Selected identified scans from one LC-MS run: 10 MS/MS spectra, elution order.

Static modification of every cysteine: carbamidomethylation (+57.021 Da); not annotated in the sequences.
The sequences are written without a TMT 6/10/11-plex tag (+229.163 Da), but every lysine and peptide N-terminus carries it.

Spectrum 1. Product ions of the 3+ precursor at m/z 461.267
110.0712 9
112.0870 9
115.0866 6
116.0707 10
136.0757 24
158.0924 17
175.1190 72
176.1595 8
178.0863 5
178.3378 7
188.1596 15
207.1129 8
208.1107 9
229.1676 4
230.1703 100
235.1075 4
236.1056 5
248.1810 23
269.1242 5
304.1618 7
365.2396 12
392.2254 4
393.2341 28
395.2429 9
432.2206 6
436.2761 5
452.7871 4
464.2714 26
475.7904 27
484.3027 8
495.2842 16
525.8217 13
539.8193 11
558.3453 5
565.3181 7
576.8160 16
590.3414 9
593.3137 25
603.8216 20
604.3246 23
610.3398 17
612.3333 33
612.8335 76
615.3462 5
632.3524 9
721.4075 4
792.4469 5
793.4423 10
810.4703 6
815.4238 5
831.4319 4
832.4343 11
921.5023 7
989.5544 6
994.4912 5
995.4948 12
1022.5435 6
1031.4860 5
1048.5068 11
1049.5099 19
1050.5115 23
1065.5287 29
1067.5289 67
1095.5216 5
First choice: YAEKQER, probability 99%
Species: Homo sapiens | Observed mass: 1380.779 Da
Annotation: 175.1190: y1; 304.1618: y2; 432.2206: y3; 395.2429: y4^2+; 989.5544: y6; 495.2842: y6^2+; 393.2341: b1; 464.2714: b2; 593.3137: b3; 475.7904: b4^2+; 539.8193: b5^2+; 158.0924: y1-17; 365.2396: a1; 436.2761: a2; 565.3181: a3; 558.3453: int AEK; 112.0870: immonium R-17; 136.0757: immonium Y; 230.1703: cleaved tag

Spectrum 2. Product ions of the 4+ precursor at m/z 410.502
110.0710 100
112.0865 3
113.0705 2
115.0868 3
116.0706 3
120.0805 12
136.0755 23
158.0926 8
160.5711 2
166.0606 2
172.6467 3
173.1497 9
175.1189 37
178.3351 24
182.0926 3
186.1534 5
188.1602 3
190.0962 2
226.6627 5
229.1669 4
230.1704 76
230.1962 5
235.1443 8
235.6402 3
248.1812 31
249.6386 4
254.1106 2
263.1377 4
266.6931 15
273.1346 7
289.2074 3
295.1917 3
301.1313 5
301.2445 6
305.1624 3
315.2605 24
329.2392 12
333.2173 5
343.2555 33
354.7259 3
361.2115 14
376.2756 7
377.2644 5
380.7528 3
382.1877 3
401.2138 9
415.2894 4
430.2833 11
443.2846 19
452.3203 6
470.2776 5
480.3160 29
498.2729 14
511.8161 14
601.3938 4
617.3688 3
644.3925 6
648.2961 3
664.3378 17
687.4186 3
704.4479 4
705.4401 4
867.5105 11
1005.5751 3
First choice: IHHYVVEKR, probability 99%
Species: Homo sapiens | Observed mass: 1637.979 Da
Annotation: 175.1189: y1; 266.6931: y2^2+; 380.7528: y4^2+; 430.2833: y5^2+; 511.8161: y6^2+; 343.2555: b1; 480.3160: b2; 617.3688: b3; 158.0926: y1-17; 644.3925: y3-17; 315.2605: a1; 452.3203: a2; 235.1443: int YV-28; 263.1377: int YV; 273.1346: int HY-28; 301.1313: int HY; 110.0710: immonium H; 112.0865: immonium R-17; 136.0755: immonium Y; 230.1704: cleaved tag

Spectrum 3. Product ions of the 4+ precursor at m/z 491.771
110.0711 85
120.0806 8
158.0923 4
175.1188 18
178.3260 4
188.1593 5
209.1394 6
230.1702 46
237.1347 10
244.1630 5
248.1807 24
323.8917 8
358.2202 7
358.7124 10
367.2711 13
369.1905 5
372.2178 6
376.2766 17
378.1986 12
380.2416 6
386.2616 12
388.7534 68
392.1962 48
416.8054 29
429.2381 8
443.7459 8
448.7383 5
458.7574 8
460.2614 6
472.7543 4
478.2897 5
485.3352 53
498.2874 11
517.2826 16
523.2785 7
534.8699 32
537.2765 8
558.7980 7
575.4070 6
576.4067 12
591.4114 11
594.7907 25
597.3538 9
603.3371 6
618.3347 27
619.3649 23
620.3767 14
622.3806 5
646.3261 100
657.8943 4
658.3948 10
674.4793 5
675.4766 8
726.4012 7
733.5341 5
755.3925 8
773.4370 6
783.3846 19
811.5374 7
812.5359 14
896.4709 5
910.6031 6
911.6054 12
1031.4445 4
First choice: REVENSEDPKFR, probability 99%
Species: Homo sapiens | Observed mass: 1963.055 Da
Annotation: 175.1188: y1; 388.7534: y4^2+; 372.2178: b4^2+; 429.2381: b5^2+; 472.7543: b6^2+; 537.2765: b7^2+; 594.7907: b8^2+; 158.0923: y1-17; 380.2416: y4-17^2+; 498.2874: b2-17; 597.3538: b3-17; 726.4012: b4-17; 120.0806: immonium F; 230.1702: cleaved tag
Another precursor seems to contribute: ETGEHLVHVKK, charge 4, m/z 491.80; its peaks: 376.2766: y1; 460.2614: b2; 517.2826: b3; 646.3261: b4; 733.5341: y2; 783.3846: b5; 896.4709: b6

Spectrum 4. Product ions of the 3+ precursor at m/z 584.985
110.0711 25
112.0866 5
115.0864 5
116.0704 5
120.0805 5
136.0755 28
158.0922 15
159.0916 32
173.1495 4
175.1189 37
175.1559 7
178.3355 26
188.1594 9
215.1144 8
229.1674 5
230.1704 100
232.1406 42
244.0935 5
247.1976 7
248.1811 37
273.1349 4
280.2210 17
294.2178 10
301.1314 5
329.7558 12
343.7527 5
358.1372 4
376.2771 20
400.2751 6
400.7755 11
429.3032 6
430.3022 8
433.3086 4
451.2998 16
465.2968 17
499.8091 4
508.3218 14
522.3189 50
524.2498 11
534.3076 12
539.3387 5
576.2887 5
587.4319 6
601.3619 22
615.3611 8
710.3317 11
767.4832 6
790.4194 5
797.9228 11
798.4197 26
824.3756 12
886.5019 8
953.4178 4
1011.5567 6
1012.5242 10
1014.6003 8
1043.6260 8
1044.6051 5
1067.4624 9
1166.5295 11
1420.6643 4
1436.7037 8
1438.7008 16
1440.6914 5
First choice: KVNENWYEGR, probability 99%
Species: Homo sapiens | Observed mass: 1751.933 Da
Annotation: 175.1189: y1; 232.1406: y2; 524.2498: y4; 710.3317: y5; 824.3756: y6; 953.4178: y7; 1067.4624: y8; 1166.5295: y9; 587.4319: b1; 294.2178: b1^2+; 343.7527: b2^2+; 400.7755: b3^2+; 465.2968: b4^2+; 1043.6260: b5; 522.3189: b5^2+; 615.3611: b6^2+; 158.0922: y1-17; 215.1144: y2-17; 358.1372: int NEN; 112.0866: immonium R-17; 136.0755: immonium Y; 159.0916: immonium W; 230.1704: cleaved tag

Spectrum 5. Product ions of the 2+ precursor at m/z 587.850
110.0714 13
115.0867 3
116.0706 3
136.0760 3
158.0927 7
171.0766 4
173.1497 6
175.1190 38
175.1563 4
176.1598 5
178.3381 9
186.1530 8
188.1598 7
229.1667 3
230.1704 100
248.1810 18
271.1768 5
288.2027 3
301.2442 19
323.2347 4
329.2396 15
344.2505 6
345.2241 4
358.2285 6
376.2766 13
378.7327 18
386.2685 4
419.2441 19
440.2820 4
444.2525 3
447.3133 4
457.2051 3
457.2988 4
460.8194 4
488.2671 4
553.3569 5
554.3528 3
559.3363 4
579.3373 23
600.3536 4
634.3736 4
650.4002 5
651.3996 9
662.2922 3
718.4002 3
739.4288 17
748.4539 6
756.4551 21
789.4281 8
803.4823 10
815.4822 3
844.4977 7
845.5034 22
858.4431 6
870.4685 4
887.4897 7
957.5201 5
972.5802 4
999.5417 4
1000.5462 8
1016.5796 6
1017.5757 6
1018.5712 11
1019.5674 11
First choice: RAIADMLR, probability 99%
Species: Homo sapiens | Observed mass: 1173.685 Da
Annotation: 175.1190: y1; 288.2027: y2; 419.2441: y3; 718.4002: y6; 789.4281: y7; 386.2685: b1; 756.4551: b5; 378.7327: b5^2+; 887.4897: b6; 444.2525: b6^2+; 158.0927: y1-17; 271.1768: y2-17; 440.2820: b2-17; 739.4288: b5-17; 870.4685: b6-17; 579.3373: precursor-17^2+; 230.1704: cleaved tag

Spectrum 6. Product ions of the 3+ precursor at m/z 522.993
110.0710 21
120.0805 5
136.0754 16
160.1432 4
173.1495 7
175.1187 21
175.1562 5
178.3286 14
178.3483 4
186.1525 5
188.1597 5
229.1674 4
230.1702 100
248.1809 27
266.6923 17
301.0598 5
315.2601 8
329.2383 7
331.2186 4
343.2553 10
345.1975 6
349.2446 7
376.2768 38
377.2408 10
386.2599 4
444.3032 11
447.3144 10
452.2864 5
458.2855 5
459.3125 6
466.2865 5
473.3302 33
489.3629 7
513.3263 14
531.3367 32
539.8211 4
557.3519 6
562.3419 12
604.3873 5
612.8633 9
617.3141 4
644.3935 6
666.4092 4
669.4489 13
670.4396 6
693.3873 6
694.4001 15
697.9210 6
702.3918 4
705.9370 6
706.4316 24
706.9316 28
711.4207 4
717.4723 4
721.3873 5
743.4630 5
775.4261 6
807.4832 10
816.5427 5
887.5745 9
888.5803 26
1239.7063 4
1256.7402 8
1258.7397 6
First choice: ITSYIVEKR, probability 99%
Species: Homo sapiens | Observed mass: 1565.957 Da
Annotation: 175.1187: y1; 266.6923: y2^2+; 331.2186: y3^2+; 562.3419: y7^2+; 612.8633: y8^2+; 343.2553: b1; 444.3032: b2; 531.3367: b3; 694.4001: b4; 807.4832: b5; 644.3935: y3-17; 743.4630: y4-17; 513.3263: b3-18; 315.2601: a1; 666.4092: a4; 136.0754: immonium Y; 230.1702: cleaved tag

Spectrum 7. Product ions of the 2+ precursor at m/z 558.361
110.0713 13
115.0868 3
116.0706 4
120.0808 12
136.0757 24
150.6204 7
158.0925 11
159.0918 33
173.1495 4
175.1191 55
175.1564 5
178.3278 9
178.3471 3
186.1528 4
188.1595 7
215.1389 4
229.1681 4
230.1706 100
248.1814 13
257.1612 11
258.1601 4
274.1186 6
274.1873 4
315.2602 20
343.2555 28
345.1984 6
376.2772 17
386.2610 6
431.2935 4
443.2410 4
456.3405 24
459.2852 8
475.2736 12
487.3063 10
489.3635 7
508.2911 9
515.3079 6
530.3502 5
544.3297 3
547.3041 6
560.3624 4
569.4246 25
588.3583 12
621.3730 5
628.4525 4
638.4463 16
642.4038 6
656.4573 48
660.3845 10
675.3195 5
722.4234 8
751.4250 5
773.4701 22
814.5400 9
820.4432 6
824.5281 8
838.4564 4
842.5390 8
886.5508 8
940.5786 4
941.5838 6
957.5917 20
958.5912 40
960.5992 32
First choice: ILLSWVR, probability 99%
Observed mass: 1114.707 Da
Annotation: 175.1191: y1; 274.1873: y2; 547.3041: y4; 660.3845: y5; 773.4701: y6; 343.2555: b1; 456.3405: b2; 569.4246: b3; 656.4573: b4; 842.5390: b5; 158.0925: y1-17; 257.1612: y2-17; 443.2410: y3-17; 638.4463: b4-18; 824.5281: b5-18; 315.2602: a1; 814.5400: a5; 274.1186: int SW; 159.0918: immonium W; 230.1706: cleaved tag

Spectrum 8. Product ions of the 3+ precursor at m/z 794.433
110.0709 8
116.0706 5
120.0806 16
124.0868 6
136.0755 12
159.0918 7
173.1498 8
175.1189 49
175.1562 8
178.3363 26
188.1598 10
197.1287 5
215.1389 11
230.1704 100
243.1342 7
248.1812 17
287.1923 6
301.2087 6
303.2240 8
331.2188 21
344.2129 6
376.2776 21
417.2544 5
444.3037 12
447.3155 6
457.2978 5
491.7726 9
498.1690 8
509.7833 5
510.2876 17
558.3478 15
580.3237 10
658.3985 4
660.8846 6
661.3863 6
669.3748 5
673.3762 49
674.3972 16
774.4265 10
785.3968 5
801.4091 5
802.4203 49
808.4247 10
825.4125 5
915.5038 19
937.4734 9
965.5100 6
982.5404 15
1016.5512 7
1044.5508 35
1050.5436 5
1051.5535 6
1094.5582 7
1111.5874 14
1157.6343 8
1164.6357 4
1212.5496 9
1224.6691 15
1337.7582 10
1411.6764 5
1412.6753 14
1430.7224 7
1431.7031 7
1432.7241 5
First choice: TLNDELEIIEGMKFDR, probability 99%
Species: Homo sapiens | Observed mass: 2380.277 Da
Annotation: 175.1189: y1; 982.5404: y6; 491.7726: y6^2+; 1111.5874: y7; 1224.6691: y8; 1337.7582: y9; 669.3748: y9^2+; 331.2188: b1; 444.3037: b2; 558.3478: b3; 673.3762: b4; 802.4203: b5; 915.5038: b6; 1044.5508: b7; 1157.6343: b8; 965.5100: y6-17; 1094.5582: y7-17; 785.3968: b5-17; 303.2240: a1; 774.4265: a5; 1016.5512: a7; 215.1389: int EL-28; 243.1342: int EL; 120.0806: immonium F; 230.1704: cleaved tag

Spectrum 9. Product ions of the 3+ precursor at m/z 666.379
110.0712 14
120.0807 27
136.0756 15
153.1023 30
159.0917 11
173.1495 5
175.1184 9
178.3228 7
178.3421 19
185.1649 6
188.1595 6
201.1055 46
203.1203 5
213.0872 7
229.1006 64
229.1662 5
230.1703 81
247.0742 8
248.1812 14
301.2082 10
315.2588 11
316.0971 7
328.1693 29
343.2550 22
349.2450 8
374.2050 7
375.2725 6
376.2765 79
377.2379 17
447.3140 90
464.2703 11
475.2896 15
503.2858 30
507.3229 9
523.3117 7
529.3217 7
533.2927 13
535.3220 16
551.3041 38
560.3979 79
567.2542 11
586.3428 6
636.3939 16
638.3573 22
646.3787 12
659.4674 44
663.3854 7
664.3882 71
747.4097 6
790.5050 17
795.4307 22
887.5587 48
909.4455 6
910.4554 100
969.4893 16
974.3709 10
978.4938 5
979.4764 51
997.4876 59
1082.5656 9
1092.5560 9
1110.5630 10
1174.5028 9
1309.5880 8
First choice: FSSLMDSIPMVLAK, probability 99%
Species: Homo sapiens | Observed mass: 1996.115 Da
Annotation: 376.2765: y1; 447.3140: y2; 560.3979: y3; 659.4674: y4; 790.5050: y5; 887.5587: y6; 377.2379: b1; 464.2703: b2; 551.3041: b3; 664.3882: b4; 795.4307: b5; 910.4554: b6; 997.4876: b7; 1110.5630: b8; 533.2927: b3-18; 646.3787: b4-18; 979.4764: b7-18; 1092.5560: b8-18; 349.2450: a1; 523.3117: a3; 636.3939: a4; 969.4893: a7; 201.1055: int PM-28; 229.1006: int PM; 247.0742: int MD; 328.1693: int PMV; 120.0807: immonium F; 230.1703: cleaved tag

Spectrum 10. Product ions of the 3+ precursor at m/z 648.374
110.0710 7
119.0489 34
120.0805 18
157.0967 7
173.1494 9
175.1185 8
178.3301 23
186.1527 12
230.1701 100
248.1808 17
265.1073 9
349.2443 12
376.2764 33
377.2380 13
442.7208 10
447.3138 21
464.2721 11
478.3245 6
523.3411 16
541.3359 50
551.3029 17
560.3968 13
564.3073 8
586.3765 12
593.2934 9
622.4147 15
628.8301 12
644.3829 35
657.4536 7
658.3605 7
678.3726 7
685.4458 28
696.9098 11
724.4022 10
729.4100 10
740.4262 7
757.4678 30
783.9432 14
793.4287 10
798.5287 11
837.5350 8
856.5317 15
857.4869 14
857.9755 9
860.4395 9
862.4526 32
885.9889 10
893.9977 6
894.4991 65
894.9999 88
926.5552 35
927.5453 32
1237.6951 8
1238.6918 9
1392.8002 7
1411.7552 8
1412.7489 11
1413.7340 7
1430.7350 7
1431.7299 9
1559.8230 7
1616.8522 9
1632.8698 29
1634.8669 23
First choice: TAIEIVVQMAAANGIGR, probability 90%
Species: Homo sapiens | Observed mass: 1942.100 Da
Annotation: 175.1185: y1; 658.3605: y7; 729.4100: y8; 860.4395: y9; 644.3829: b4; 757.4678: b5; 856.5317: b6; 1411.7552: y14-17; 230.1701: cleaved tag; 1412.7489: y14-17 13C
Another precursor seems to contribute: VISGVLQLGNIVFK, charge 3, m/z 649.08; its peaks: 376.2764: y1; 523.3411: y2; 586.3765: b4; 622.4147: y3; 685.4458: b5; 798.5287: b6

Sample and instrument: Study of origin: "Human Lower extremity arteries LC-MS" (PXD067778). Organism of origin: Homo sapiens. The study screens proteins in lower extremity arteries from patients with type 2 diabetes and from non-diabetic controls to find therapeutic targets for diabetic vascular complications. Three diabetic and three control artery samples, obtained at amputation, were labelled with a 6-plex TMT and measured together in repeated injections. The sample: material: lower extremity artery. Digestion was done with trypsin. Peptides were fragmented with HCD and the spectra were recorded on TripleTOF 5600.